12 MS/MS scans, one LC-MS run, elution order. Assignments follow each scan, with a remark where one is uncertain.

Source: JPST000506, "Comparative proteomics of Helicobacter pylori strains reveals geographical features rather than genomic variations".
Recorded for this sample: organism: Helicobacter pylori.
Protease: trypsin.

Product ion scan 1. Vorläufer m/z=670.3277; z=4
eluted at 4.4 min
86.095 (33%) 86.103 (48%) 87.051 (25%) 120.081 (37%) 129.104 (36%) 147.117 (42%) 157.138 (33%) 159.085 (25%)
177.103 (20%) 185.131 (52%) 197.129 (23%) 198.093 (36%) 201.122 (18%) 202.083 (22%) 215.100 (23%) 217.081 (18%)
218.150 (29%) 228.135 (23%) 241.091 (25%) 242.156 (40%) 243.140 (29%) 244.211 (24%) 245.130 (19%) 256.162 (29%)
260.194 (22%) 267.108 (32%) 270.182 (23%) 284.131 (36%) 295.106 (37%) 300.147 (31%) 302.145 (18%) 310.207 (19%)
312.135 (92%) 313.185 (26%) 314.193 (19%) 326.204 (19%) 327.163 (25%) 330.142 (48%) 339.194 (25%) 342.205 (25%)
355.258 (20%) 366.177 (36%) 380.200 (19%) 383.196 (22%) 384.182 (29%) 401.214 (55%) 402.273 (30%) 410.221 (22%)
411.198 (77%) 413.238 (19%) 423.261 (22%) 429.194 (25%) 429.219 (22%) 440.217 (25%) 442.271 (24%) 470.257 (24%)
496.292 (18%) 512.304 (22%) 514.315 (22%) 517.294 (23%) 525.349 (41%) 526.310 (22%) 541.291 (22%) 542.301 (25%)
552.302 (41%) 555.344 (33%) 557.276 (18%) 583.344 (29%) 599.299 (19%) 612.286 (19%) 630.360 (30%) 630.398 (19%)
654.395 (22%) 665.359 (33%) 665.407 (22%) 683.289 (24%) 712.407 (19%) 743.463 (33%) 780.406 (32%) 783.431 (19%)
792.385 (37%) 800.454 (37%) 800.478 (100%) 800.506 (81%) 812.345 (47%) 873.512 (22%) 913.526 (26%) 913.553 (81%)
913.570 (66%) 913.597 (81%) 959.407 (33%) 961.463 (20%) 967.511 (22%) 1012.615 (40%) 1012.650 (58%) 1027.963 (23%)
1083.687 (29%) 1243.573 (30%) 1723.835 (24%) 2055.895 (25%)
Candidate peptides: {"LAALGVVDSEITHEFNSN(+0.98)DLEYLK": 0.55, "LAALGVVDSEITHEFN(+0.98)SNDLEYLK": 0.30, "something unlisted": 0.15}
Localization is not certain.
Matched peaks, assuming the first: immonium L/I = 86.095; immonium F = 120.081; b2 = 185.131; b3 = 256.162; y2 = 260.194; y3 = 423.261; b6 = 525.349; y4 = 552.302; y6 = 780.406; y16-H2O²⁺ = 961.463; y17²⁺ = 1027.963; y10 = 1243.573; y14 = 1723.835

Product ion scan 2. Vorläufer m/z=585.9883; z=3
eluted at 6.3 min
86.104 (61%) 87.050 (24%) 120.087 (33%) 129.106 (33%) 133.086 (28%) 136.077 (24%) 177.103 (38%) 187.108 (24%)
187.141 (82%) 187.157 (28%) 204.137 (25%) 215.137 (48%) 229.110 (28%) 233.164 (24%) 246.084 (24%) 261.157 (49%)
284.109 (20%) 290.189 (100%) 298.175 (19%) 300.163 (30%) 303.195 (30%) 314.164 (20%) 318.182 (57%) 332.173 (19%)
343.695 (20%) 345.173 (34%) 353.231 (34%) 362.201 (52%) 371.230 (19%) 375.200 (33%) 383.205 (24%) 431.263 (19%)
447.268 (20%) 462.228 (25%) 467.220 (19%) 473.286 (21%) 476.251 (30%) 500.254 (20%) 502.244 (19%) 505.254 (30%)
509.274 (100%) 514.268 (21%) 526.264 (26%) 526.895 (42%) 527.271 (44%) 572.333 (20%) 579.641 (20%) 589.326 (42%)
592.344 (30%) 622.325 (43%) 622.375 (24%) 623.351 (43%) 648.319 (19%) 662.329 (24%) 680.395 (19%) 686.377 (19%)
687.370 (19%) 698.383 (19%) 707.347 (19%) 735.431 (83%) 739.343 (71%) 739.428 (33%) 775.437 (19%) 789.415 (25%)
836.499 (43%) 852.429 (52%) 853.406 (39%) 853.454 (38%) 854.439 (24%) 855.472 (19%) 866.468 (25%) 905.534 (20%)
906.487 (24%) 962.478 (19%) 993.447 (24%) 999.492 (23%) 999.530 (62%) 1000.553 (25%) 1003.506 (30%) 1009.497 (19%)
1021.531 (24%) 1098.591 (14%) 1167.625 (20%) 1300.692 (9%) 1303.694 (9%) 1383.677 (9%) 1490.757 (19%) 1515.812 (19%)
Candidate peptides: {"TIFLNPAYTILFQSK": 0.99}
Matched peaks: immonium Y = 136.077; a2 = 187.141; b2 = 215.137; y3-NH3 = 345.173; b3 = 362.201; int. FLN = 375.200; y4 = 509.274; y9-NH3²⁺ = 527.271; b5 = 589.326; b6 = 686.377; y6 = 735.431; y8 = 999.530; b9-H2O = 1003.506; b9 = 1021.531; y10 = 1167.625

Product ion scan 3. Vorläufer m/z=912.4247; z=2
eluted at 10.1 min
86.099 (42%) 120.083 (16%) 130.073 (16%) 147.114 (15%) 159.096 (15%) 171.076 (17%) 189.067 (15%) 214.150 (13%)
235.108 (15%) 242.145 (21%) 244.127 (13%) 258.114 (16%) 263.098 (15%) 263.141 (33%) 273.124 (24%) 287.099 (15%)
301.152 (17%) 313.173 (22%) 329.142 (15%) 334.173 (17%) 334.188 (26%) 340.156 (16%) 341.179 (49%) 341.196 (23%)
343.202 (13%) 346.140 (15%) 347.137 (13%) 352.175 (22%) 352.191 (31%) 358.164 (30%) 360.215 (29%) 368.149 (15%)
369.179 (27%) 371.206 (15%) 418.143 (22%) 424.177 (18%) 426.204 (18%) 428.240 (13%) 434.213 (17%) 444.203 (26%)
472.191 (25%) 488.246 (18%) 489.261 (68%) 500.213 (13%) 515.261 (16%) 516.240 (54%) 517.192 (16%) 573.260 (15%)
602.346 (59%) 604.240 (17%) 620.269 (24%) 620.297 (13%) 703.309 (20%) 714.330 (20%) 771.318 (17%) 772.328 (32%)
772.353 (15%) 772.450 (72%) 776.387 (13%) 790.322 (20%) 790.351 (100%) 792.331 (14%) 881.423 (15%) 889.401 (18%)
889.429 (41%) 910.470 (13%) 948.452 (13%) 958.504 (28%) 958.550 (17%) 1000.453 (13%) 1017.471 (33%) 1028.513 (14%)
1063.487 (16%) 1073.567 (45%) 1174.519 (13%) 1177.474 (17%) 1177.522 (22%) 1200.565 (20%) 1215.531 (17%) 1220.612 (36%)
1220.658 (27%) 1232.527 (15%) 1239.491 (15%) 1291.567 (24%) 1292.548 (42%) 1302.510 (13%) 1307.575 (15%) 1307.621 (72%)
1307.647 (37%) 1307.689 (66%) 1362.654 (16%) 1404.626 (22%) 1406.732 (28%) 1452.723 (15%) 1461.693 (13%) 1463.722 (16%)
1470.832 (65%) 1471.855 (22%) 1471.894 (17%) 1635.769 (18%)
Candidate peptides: {"MGGN(+0.98)GVSFDWGILENVK": 0.95}
Matched peaks: immonium L/I = 86.099; immonium F = 120.083; y1 = 147.114; b2 = 189.067; int. GVS = 244.127; int. GGN(+0.98)G = 287.099; int. GN(+0.98)GV = 329.142; int. VSF = 334.173; y3-NH3 = 343.202; y3 = 360.215; b5 = 418.143; y4 = 489.261; y5 = 602.346; b7 = 604.240; y7 = 772.450; y8 = 958.550; y9 = 1073.567; y10 = 1220.612; y11 = 1307.647; y12 = 1406.732; y13 = 1463.722; y15 = 1635.769

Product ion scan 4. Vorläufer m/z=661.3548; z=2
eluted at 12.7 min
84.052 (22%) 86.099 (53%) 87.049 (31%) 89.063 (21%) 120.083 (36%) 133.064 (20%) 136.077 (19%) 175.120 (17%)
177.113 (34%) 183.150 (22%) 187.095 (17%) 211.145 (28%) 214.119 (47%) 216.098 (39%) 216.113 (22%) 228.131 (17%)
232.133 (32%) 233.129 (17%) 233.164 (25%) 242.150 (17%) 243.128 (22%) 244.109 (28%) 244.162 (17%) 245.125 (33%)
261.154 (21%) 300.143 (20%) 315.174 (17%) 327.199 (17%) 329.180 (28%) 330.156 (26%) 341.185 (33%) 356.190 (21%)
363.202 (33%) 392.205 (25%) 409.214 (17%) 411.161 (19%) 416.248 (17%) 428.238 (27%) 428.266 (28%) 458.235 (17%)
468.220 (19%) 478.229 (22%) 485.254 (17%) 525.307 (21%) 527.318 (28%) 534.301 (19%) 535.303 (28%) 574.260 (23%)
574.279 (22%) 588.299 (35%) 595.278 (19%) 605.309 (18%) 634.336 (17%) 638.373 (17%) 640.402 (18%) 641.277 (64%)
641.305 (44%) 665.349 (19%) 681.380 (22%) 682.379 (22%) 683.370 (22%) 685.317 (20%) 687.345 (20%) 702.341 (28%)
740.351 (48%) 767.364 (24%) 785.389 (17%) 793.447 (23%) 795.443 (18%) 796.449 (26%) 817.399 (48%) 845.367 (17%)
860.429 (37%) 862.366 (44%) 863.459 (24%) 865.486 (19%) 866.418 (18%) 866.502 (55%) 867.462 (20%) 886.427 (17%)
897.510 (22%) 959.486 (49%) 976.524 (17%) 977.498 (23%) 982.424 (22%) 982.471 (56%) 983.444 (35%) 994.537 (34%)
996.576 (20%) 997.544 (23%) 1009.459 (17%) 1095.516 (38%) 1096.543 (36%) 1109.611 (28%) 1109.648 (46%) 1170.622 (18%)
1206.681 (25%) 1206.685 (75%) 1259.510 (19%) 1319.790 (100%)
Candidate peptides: {"VNPFFITSALVN": 0.70, "something unlisted": 0.30}
Matched peaks: immonium L/I = 86.099; immonium F = 120.083; b2 = 214.119; y2 = 232.133; y4 = 416.248; b4 = 458.235; b5 = 605.309; b9-H2O = 959.486; b9 = 977.498; y9-NH3 = 994.537

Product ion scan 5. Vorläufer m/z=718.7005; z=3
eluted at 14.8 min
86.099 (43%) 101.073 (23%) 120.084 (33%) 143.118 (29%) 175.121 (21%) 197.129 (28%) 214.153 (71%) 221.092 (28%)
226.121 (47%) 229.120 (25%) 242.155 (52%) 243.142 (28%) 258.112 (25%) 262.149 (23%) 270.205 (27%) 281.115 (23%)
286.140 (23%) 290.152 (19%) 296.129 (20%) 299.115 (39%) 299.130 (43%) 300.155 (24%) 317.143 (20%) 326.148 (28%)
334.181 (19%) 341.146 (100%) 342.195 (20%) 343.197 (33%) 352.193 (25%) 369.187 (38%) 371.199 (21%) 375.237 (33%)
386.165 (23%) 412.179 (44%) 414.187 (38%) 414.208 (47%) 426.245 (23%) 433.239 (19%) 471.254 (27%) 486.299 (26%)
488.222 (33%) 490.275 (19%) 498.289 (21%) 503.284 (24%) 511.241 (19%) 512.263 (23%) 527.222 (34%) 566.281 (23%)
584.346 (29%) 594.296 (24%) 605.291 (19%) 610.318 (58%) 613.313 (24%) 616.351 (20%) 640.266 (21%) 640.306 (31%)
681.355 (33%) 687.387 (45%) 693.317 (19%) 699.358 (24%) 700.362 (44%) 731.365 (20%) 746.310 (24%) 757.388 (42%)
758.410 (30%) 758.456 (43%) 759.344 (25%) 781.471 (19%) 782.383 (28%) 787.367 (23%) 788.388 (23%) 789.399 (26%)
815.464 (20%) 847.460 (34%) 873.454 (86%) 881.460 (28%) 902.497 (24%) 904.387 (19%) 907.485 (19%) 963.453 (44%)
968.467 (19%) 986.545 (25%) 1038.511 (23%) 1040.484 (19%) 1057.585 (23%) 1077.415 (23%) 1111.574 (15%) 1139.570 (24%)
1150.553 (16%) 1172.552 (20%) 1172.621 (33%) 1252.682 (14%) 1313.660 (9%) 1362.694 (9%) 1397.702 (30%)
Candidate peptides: {"(+57.02)-ALGDPVFPQDALDAALQIDK": 0.35, "something unlisted": 0.65}
Matched peaks: immonium L/I = 86.099; a1 = 101.073; a2 = 214.153; y4-H2O²⁺ = 243.142; y4 = 503.284; b5 = 511.241; b6 = 610.318; y5 = 616.351; y6 = 687.387; y13²⁺ = 699.358; b7 = 757.388; y8 = 873.454; y9 = 986.545; y10 = 1057.585; b11-H2O = 1150.553; y11 = 1172.621; y13 = 1397.702

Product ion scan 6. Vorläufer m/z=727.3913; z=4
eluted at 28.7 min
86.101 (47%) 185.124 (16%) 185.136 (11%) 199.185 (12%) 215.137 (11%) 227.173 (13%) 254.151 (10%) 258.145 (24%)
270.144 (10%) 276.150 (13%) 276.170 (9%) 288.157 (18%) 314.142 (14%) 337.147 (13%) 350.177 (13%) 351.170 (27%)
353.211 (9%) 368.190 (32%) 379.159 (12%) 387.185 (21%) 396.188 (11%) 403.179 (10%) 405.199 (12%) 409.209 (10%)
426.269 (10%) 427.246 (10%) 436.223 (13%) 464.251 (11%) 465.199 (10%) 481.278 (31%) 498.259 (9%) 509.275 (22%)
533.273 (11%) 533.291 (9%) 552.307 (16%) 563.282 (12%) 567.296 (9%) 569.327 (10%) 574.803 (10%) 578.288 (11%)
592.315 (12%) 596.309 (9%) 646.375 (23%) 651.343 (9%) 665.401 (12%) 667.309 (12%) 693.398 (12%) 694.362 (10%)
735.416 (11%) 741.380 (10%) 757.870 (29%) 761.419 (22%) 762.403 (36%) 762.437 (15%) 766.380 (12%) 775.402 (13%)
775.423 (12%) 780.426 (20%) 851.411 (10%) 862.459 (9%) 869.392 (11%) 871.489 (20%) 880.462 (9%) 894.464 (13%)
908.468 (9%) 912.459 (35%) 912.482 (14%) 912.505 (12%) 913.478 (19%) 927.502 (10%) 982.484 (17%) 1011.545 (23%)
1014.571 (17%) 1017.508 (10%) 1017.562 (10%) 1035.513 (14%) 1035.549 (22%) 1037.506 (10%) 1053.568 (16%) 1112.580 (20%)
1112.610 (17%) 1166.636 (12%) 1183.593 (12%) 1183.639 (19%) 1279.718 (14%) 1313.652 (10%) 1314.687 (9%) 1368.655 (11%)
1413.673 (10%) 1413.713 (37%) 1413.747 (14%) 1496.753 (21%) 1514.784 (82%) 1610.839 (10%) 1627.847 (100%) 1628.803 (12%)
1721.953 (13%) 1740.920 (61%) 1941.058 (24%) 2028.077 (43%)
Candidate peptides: {"IALQN(-17.03)AVSVSSLLLTTEATVHEIKEEK": 0.70, "something unlisted": 0.30}
Matched peaks: int. LT = 215.137; int. LL = 227.173; y2-H2O = 258.145; y2 = 276.150; y3-H2O = 387.185; int. QN(-17.03)AV = 396.188; int. TTEA = 403.179; y3 = 405.199; b4 = 426.269; y4 = 533.291; y10²⁺ = 592.315; y5 = 646.375; a7 = 665.401; b7 = 693.398; b8-H2O = 762.403; y6 = 775.423; b8 = 780.426; b9-NH3 = 862.459; y7-H2O = 894.464; y7 = 912.482; y16²⁺ = 927.502; y8 = 1011.545; b11-H2O = 1035.549; b11 = 1053.568; y9 = 1112.580; b12 = 1166.636; y10 = 1183.639; b13 = 1279.718; y12 = 1413.713; y13-H2O = 1496.753; y13 = 1514.784; y14-NH3 = 1610.839; y14 = 1627.847; y15 = 1740.920; y17 = 1941.058; y18 = 2028.077

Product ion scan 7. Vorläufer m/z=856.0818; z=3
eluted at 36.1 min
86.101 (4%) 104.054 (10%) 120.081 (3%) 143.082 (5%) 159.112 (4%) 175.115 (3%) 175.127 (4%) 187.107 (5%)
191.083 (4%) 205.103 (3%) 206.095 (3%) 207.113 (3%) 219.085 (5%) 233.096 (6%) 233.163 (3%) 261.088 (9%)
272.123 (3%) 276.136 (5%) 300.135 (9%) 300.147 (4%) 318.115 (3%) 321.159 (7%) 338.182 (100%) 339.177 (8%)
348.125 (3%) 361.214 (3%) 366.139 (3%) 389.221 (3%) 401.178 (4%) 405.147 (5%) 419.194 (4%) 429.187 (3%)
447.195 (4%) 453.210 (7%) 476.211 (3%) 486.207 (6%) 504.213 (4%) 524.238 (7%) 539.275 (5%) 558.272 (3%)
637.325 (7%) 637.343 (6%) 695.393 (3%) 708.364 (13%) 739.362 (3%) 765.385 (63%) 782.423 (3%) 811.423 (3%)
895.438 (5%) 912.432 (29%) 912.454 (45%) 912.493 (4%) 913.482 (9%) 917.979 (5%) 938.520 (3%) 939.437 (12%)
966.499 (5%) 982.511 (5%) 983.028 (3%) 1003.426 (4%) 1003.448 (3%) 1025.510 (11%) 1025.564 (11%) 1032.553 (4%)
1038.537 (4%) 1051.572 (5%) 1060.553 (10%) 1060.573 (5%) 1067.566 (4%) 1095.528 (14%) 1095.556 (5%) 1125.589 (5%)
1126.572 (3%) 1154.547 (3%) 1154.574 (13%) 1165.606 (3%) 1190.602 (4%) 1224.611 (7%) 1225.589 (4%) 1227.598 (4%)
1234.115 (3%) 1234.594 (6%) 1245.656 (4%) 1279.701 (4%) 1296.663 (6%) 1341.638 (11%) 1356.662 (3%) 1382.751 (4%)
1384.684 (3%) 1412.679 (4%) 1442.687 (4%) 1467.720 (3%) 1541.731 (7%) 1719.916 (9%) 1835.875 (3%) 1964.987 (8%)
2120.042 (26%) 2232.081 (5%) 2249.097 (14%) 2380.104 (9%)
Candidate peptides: {"VSMEGVEDRPGIAAEIFGALADYR": 0.75, "something unlisted": 0.25}
Matched peaks: immonium M = 104.054; immonium F = 120.081; int. AA = 143.082; a2 = 159.112; b2 = 187.107; int. ME-CO = 233.096; int. ME = 261.088; int. AAE = 272.123; int. FGA = 276.136; b3-H2O = 300.135; y2-NH3 = 321.159; y2 = 338.182; int. SME = 348.125; int. IFGA = 389.221; int. EDR = 401.178; a4 = 419.194; b4-H2O = 429.187; b4 = 447.195; y3 = 453.210; b5-H2O = 486.207; b5 = 504.213; y4 = 524.238; y5 = 637.325; y6 = 708.364; y7 = 765.385; y15²⁺ = 782.423; y8-NH3 = 895.438; y8 = 912.454; y17²⁺ = 917.979; y18²⁺ = 982.511; b9 = 1003.448; y20²⁺ = 1060.553; y10 = 1154.574; y22²⁺ = 1190.602; y23-NH3²⁺ = 1225.589; y23²⁺ = 1234.115; y12 = 1296.663; b13 = 1341.638; a14 = 1384.684; b14 = 1412.679; b15 = 1541.731; y16 = 1719.916; y20 = 2120.042; y21-NH3 = 2232.081; y21 = 2249.097

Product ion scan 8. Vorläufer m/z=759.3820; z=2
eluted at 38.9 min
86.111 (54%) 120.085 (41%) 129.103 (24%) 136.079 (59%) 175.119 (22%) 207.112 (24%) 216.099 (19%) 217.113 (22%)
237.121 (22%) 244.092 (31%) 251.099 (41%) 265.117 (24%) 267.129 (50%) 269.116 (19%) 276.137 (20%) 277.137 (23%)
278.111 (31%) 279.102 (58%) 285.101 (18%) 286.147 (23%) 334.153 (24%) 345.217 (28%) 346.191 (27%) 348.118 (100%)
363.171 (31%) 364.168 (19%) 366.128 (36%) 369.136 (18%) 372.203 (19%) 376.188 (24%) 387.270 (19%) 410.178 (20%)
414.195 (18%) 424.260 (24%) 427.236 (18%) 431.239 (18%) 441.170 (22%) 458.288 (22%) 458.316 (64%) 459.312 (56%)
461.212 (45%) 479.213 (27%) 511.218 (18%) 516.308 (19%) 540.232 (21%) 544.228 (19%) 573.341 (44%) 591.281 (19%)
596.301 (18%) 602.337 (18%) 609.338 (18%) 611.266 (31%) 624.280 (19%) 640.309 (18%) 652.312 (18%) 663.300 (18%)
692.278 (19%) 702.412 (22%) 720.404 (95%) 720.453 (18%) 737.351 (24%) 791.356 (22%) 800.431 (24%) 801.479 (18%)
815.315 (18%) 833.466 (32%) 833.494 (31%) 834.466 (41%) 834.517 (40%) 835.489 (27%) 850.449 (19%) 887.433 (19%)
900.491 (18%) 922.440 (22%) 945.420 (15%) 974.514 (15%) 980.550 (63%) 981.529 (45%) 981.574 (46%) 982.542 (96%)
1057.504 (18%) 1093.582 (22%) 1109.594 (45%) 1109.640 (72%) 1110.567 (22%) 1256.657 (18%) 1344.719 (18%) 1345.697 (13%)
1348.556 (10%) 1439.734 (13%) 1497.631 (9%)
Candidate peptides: {"SSSFQ(+0.98)FLFDLGLR": 0.80, "SSSFQFLFDLGLR selected as M+1": 0.05}
The 1 Da shift has two readings: isotope or deamidation.
Matched peaks, assuming the first: y1 = 175.119; b3-H2O = 244.092; y4 = 458.316; y5 = 573.341; y6 = 720.404; y7 = 833.494; b8 = 945.420; y8 = 980.550; y9 = 1109.594; y10 = 1256.657

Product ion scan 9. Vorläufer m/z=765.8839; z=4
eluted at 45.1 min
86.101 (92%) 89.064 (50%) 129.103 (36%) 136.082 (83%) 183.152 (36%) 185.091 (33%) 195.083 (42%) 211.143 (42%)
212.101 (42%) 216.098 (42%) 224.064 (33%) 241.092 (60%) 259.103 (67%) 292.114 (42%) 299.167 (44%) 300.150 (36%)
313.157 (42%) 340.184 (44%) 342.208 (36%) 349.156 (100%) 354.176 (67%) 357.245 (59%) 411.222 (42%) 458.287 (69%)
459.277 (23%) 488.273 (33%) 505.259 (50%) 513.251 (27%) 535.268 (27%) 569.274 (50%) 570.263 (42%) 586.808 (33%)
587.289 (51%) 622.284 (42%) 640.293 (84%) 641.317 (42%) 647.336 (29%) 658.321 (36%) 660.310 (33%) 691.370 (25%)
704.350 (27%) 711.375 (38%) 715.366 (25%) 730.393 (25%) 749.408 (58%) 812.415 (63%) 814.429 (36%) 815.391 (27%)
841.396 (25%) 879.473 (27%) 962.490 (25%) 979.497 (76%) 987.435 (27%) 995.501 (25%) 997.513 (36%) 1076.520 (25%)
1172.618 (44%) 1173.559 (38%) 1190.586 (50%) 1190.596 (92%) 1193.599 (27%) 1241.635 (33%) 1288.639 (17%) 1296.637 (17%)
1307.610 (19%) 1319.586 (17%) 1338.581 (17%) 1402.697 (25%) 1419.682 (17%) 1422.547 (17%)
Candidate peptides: {"(+57.02)-NSINTAPLEALNAYLLDPNTEYQTPLK": 0.20, "(+57.02)-NSINTAPLEALNAYLIDPNTEYQTPLK": 0.20, "something unlisted": 0.60}
These differ only by I and L, which have the same mass.
Matched peaks, assuming the first: y1-H2O = 129.103; b2-H2O = 241.092; b2 = 259.103; int. ALN = 299.167; int. PLE = 340.184; b3-H2O = 354.176; y3 = 357.245; int. APLE = 411.222; y4 = 458.287; int. YLLD = 505.259; b5-H2O = 569.274; b5-NH3 = 570.263; y10-H2O²⁺ = 586.808; b5 = 587.289; b6-H2O = 640.293; b6 = 658.321; y6 = 749.408; y8-NH3 = 962.490; y8 = 979.497; b9 = 997.513; y9-NH3 = 1076.520; y10-NH3 = 1173.559; y10 = 1190.596; y21-NH3²⁺ = 1193.599

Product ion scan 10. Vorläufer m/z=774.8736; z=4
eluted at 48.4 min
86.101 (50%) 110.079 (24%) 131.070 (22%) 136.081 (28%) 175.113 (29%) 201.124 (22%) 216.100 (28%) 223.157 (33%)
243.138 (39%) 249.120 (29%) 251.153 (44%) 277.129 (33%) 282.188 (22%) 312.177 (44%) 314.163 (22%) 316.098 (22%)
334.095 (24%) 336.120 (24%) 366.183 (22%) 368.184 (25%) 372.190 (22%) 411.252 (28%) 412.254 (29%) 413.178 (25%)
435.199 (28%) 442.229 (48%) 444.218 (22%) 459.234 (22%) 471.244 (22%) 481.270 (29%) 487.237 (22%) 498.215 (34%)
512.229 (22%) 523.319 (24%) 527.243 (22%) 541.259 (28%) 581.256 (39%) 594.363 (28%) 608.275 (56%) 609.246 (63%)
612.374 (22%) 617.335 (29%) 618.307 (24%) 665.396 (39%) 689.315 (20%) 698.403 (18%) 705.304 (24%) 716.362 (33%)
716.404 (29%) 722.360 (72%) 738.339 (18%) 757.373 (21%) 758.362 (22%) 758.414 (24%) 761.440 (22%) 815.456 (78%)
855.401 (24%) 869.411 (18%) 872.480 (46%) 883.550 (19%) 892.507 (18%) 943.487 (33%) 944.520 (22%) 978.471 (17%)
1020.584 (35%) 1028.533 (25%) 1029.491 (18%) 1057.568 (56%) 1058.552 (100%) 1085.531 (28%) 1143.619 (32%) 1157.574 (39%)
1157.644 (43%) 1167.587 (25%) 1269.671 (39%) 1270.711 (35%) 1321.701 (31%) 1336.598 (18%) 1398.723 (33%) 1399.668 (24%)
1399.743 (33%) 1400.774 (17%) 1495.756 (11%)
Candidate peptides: {"HIDNQISQESVDSMIEIVN(+0.98)ANFSLVHR": 0.65, "HIDNQISQESVDSMIEIVNAN(+0.98)FSLVHR": 0.05, "something unlisted": 0.30}
Localization is not certain.
Matched peaks, assuming the first: a2 = 223.157; b2 = 251.153; y2 = 312.177; b3 = 366.183; y3 = 411.252; b5 = 608.275; y7 = 872.480; y9 = 1058.552; y11 = 1270.711; y12 = 1399.743

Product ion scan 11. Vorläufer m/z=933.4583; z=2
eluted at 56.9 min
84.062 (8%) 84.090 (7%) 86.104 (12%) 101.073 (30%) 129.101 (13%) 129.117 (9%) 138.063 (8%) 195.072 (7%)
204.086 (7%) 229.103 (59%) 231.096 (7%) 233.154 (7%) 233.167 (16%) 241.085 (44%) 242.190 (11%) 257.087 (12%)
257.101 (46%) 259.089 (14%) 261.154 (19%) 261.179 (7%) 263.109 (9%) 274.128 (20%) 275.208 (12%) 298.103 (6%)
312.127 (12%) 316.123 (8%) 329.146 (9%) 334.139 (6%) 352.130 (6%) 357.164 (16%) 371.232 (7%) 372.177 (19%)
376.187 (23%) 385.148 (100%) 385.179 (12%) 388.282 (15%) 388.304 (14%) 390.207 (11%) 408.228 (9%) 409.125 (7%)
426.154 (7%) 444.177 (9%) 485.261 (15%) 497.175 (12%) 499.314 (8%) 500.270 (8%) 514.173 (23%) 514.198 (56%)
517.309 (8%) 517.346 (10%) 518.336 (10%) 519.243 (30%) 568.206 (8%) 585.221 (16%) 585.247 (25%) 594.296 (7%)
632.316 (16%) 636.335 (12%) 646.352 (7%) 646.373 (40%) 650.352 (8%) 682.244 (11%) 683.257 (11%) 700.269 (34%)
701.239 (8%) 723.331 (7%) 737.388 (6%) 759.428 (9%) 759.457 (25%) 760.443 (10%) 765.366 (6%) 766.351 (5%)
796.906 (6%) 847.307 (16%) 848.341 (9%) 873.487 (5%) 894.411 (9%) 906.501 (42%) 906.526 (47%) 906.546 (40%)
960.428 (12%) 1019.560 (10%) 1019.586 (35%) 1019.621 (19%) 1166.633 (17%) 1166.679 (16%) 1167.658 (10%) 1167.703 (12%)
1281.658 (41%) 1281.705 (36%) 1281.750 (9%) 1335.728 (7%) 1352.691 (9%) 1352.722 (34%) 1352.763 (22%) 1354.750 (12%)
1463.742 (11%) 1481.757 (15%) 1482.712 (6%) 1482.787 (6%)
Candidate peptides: {"C(+57.02)LQ(-17.03)EADFIFIEELKK": 0.75, "something unlisted": 0.25}
Matched peaks: y1-H2O = 129.101; y2 = 275.208; int. ADF = 334.139; a3 = 357.164; int. IEE = 372.177; int. DFI = 376.187; b3 = 385.148; int. FIF = 408.228; int. IEEL = 485.261; b4-NH3 = 497.175; y4-H2O = 499.314; int. EELK = 500.270; b4 = 514.198; int. FIEE = 519.243; b5-NH3 = 568.206; y5 = 646.373; b6-H2O = 682.244; b6 = 700.269; y6 = 759.457; y13²⁺ = 796.906; y7 = 906.526; b8 = 960.428; y8 = 1019.621; y9 = 1166.679; y10 = 1281.705; y11-NH3 = 1335.728; y11 = 1352.763

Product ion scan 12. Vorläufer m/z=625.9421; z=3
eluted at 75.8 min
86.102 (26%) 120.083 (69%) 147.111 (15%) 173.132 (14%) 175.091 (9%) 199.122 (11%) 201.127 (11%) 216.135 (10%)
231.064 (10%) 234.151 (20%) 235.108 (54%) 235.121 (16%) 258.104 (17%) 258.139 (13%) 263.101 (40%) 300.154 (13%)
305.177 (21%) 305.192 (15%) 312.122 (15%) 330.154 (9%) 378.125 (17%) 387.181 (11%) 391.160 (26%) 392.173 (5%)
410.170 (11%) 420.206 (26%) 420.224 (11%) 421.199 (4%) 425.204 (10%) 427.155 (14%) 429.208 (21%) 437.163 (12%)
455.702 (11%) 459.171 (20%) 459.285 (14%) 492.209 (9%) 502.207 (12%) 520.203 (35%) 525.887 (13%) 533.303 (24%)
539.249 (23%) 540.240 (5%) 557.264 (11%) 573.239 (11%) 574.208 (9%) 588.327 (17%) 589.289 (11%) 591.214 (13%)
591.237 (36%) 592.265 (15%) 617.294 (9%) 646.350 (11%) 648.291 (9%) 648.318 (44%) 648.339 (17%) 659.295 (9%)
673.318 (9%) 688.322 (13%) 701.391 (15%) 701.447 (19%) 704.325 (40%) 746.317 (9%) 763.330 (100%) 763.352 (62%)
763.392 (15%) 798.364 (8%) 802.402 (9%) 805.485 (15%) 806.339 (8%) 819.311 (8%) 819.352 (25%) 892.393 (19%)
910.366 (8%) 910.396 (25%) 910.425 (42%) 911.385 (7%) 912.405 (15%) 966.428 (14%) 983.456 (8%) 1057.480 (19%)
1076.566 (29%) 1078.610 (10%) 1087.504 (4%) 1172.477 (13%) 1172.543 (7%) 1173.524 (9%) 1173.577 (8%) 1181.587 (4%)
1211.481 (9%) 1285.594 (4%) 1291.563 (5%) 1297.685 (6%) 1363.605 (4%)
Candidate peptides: no peptide assigned